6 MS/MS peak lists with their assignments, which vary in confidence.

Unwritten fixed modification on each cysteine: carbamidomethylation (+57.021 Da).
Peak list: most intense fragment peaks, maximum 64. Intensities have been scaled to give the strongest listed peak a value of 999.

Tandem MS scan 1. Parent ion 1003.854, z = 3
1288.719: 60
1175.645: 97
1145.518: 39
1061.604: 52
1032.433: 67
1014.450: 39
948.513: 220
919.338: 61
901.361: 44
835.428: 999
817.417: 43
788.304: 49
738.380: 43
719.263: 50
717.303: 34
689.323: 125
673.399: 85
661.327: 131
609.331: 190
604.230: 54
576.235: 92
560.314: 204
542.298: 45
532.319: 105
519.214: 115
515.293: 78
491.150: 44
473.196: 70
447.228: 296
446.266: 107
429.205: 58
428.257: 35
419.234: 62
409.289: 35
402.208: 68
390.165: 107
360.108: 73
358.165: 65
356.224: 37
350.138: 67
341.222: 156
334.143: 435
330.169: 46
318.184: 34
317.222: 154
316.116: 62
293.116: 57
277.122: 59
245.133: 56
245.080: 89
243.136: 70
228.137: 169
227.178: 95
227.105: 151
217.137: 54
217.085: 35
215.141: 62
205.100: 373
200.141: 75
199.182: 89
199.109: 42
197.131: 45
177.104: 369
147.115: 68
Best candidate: GFEILIM(+15.99)DDELDEAILNLIPEYEGLK as its M+1 isotope
Match probability: 99%
Matched intensity: 85%
Marked peaks: y1 = 147.12, a2 = 177.10, internal-PE-CO = 199.11, internal-IL-CO = 199.18, internal-LN-CO = 200.14, b2 = 205.10, internal-EI-CO = 215.14, internal-DE-CO = 217.09, internal-PE = 227.11, internal-IL = 227.18, internal-LN = 228.14, internal-EI = 243.14, internal-DE = 245.08, internal-FE = 277.12, internal-EY = 293.12, internal-DEA = 316.12, y3 = 317.22, b3 = 334.14, internal-ILN = 341.22, internal-YEG = 350.14, internal-EIL = 356.22, internal-DEL = 358.17, internal-DDE = 360.11, internal-PEY = 390.17, a4 = 419.23, y4-H2O = 428.26, internal-LDEA = 429.21, y4 = 446.27, b4 = 447.23, internal-DDEL = 473.20, internal-PEYE = 519.21, a5 = 532.32, b5-H2O = 542.30, b5 = 560.31, internal-PEYEG = 576.24, y5 = 609.33, b6 = 673.40, internal-PEYEGL = 689.32, y6 = 738.38, y7-H2O = 817.42, y7 = 835.43, y8 = 948.51, y9 = 1061.60, y10 = 1175.65, y11 = 1288.72

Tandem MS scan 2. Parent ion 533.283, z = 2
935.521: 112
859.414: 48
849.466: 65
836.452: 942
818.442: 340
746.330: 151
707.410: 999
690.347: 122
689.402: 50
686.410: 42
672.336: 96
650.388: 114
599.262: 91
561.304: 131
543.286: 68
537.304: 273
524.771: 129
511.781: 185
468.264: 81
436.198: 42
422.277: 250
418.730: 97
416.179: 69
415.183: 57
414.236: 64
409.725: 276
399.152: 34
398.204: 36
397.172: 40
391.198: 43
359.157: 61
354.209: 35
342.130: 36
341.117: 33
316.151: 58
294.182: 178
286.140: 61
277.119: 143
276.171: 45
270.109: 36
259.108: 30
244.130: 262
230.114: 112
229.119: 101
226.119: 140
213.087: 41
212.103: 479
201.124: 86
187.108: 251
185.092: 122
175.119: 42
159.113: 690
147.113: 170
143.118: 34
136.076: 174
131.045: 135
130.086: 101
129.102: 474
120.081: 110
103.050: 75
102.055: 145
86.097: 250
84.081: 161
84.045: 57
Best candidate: (+42.01)-SVEGIDKFK as its M+1 isotope
Match probability: 90%
Matched intensity: 60%
Marked peaks: imm E-H2O = 84.05, imm K-NH3 = 84.08, imm L/I = 86.10, a1 = 102.06, imm F = 120.08, y1-H2O = 129.10, y1-NH3 = 130.09, y1 = 147.11, a2 = 201.12, b2 = 229.12, internal-DK = 244.13, y2-H2O = 276.17, internal-VEG = 286.14, y2 = 294.18, y6²⁺ = 354.21, internal-DKF = 391.20, b4-H2O = 397.17, y7-H2O²⁺ = 409.73, internal-GIDK = 414.24, b4 = 415.18, y7²⁺ = 418.73, y3 = 422.28, y8²⁺ = 468.26, y4 = 537.30, y5 = 650.39, y6-H2O = 689.40, y6 = 707.41, y7-H2O = 818.44, y7 = 836.45, y8 = 935.52

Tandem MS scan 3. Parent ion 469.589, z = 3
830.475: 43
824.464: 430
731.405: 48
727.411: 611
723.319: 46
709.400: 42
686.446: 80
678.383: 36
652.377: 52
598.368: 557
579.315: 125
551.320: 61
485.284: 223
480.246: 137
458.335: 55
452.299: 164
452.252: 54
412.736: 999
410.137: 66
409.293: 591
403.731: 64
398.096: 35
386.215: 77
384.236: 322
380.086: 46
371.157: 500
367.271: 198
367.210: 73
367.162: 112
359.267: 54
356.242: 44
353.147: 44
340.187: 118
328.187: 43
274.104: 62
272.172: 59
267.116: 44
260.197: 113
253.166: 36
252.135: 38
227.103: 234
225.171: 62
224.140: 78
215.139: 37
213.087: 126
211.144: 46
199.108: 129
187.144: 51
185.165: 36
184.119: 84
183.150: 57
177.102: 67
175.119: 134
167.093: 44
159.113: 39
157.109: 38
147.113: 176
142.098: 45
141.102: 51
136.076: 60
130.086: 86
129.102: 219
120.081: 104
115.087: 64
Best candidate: no reliable match

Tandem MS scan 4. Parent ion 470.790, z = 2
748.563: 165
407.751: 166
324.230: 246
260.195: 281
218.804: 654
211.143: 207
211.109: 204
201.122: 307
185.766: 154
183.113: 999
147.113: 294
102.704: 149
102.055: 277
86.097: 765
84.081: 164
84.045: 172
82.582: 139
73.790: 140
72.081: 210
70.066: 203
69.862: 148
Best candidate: PIINKN(+0.98)LK
Match probability: 45%
Next best: PIIN(+0.98)KNLK, 40%; something else, 15%
The doubt is over which residue is modified.
Marked peaks under the best match: imm P = 70.07, imm K-NH3 = 84.08, imm L/I = 86.10, y1 = 147.11, b2 = 211.14, y2 = 260.20, b3 = 324.23

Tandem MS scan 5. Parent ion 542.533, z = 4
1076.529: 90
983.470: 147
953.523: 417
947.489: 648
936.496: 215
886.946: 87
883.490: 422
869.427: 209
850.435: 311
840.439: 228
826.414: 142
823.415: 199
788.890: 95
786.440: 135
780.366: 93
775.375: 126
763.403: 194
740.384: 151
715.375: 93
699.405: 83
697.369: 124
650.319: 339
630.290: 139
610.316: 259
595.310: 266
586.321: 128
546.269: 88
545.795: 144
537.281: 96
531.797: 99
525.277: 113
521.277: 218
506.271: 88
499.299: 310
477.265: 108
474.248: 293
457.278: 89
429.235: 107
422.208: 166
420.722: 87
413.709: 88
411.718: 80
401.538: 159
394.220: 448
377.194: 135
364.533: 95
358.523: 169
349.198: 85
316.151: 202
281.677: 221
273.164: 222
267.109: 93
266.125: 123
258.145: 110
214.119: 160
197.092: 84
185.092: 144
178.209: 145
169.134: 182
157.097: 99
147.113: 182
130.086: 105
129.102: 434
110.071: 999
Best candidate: KGAHPVSYLHEPSIEVM(+15.99)QK as its M+1 isotope
Match probability: 99%
Matched intensity: 69%
Marked peaks: imm H = 110.07, y1-H2O = 129.10, y1-NH3 = 130.09, y1 = 147.11, internal-PS-CO = 157.10, internal-PS = 185.09, y2-NH3 = 258.15, internal-GAH = 266.13, internal-HE = 267.11, b4-NH3 = 377.19, b4 = 394.22, b8-H2O²⁺ = 411.72, b8²⁺ = 420.72, y3 = 422.21, internal-SIEV = 429.24, y4-CH4SO = 457.28, y8²⁺ = 474.25, b9²⁺ = 477.27, b14³⁺ = 506.27, y4 = 521.28, b10-NH3²⁺ = 537.28, b10²⁺ = 545.80, y5-CH4SO = 586.32, b11²⁺ = 610.32, y5 = 650.32, internal-PVSYLH = 697.37, y6-CH4SO = 699.41, y6 = 763.40, y7-CH4SO = 786.44, y13²⁺ = 788.89, b15²⁺ = 823.42, b8 = 840.44, y7 = 850.44, y8-CH4SO = 883.49, y15²⁺ = 886.95, b9-NH3 = 936.50, y8 = 947.49, b9 = 953.52, y9 = 1076.53

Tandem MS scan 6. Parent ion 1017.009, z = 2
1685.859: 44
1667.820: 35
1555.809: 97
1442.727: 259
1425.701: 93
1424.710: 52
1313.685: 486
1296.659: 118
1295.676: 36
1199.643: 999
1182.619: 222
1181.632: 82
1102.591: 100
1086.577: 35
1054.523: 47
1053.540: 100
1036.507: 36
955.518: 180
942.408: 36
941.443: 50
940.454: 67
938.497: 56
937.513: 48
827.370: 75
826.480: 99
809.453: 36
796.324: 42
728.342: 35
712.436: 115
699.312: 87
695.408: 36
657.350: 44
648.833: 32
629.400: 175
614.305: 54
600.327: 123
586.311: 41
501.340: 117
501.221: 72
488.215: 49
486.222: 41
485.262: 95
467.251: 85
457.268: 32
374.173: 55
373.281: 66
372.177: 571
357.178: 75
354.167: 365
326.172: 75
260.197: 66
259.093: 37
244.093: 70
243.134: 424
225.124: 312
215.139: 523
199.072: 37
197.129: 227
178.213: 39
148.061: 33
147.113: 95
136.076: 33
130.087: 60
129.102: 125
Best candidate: unassigned

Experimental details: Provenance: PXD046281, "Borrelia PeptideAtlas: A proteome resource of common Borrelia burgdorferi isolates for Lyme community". Sample species: Borreliella burgdorferi. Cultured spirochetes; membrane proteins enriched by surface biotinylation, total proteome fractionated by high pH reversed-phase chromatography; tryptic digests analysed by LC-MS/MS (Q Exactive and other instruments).